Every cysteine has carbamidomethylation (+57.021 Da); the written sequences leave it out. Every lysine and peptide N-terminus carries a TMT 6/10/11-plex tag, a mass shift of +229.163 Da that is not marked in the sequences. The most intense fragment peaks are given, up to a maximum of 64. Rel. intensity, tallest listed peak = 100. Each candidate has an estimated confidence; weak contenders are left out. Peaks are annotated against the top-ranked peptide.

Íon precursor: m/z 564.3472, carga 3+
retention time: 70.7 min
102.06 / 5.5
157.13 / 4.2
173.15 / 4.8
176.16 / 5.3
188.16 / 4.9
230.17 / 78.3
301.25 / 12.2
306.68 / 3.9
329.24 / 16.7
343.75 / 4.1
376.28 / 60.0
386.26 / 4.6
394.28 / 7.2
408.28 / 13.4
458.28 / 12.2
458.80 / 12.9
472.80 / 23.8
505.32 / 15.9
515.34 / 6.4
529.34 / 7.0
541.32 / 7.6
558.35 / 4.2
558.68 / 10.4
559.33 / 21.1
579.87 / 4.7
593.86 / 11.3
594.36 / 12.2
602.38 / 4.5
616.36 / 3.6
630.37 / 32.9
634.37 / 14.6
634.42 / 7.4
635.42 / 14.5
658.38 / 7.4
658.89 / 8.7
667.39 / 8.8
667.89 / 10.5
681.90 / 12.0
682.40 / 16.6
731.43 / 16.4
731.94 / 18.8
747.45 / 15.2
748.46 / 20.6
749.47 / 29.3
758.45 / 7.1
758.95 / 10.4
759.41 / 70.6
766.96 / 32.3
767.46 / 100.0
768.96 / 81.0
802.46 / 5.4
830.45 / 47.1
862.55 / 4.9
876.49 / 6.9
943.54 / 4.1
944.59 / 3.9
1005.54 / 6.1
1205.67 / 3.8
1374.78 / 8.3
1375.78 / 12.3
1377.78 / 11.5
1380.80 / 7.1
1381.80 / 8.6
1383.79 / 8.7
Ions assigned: [(376.28, "y1 +K"), (505.32, "y2 +E"), (634.37, "y3 +E"), (747.45, "y4 +L"), (876.49, "y5 +E"), (1005.54, "y6 +E"), (681.90, "y7^2+ +K"), (329.24, "b1 +V"), (343.75, "b2^2+ +K"), (408.28, "b3^2+ +E"), (944.59, "b4 +E"), (472.80, "b4^2+"), (529.34, "b5^2+ +L"), (593.86, "b6^2+ +E"), (658.38, "b7^2+ +E"), (616.36, "y3-18"), (301.25, "a1"), (558.35, "precursor-18^3+"), (102.06, "immonium E"), (230.17, "cleaved tag"), (594.36, "b6^2+ M+1"), (658.89, "b7^2+ M+1"), (682.40, "y7^2+ M+1")]
Peptide matches:
#1 VKEELEEK	99%
Elemental formula: C67[13C]12H134N13[15N]3O23
Bond coverage: 7 of 7
Source protein: Cell division protein (Dhaf_2994, B8FYU4)
Organism: Desulfitobacterium hafniense
Measured neutral mass: 1690.020 Da

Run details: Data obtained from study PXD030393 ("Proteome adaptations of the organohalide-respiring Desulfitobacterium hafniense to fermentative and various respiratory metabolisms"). In terms of species, the sample is from Desulfitobacterium hafniense DCB-2. The protease used was trypsin. For these measurements the instrument was Orbitrap Fusion Lumos and fragmentation was done by HCD.